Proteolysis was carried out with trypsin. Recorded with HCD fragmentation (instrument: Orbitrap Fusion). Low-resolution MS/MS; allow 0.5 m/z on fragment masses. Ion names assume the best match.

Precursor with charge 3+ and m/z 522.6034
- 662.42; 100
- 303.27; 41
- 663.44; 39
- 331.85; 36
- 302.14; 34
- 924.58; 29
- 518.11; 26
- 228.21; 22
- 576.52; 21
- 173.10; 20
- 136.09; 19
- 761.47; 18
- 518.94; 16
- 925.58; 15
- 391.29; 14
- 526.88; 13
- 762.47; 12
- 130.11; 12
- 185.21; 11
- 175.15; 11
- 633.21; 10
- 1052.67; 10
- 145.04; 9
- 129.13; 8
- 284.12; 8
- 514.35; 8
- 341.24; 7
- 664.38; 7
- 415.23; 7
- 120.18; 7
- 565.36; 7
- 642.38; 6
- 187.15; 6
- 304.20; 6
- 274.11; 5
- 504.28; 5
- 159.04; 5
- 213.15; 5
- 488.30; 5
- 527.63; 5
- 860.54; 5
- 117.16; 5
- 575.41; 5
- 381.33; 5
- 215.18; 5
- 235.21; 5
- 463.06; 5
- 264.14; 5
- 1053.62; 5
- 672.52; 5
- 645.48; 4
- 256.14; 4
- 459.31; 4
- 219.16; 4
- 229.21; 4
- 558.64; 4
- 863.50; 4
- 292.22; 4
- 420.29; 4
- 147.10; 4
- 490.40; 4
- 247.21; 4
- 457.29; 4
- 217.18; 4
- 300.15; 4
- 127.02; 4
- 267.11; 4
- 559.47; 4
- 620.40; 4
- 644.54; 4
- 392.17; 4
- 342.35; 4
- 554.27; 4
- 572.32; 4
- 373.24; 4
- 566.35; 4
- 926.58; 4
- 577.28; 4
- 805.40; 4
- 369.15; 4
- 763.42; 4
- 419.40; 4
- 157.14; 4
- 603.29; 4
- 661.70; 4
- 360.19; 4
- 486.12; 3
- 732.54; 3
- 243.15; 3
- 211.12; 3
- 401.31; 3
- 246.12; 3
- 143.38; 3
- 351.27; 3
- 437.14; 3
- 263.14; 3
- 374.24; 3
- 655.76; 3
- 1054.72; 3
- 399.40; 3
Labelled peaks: y1 +R (175.15), y2 +K (303.27), y4 +FD (565.36), y5 +P (662.42), y5 2+ (331.85), y6 +V (761.47), y7 +Y (924.58), y8 +Q (1052.67), y8 2+ (526.88), y9 2+ +V (576.52), y10 2+ +I (633.21), b2 +DG (173.10), b3 +E (302.14), b4 +I (415.23), b5 +V (514.35), b6 +Q (642.38), b7 +Y (805.40), y1-H2O (157.14), y3-NH3 (401.31), b3-H2O (284.12), a2 (145.04), a3 (274.11), immonium F (120.18), immonium Y (136.09), y5 13C (663.44), y7 13C (925.58), y8 13C (1053.62)
Candidate peptides:
1. DGEIVQYVPFDKR | 99%
Modified residues: none
Calculated monoisotopic mass: 1564.7886 Da
Precursor error: -0.1 ppm
Matched intensity: 55%
Backbone bonds with an ion: 10 of 12
Precursor neutral mass: 1564.788 Da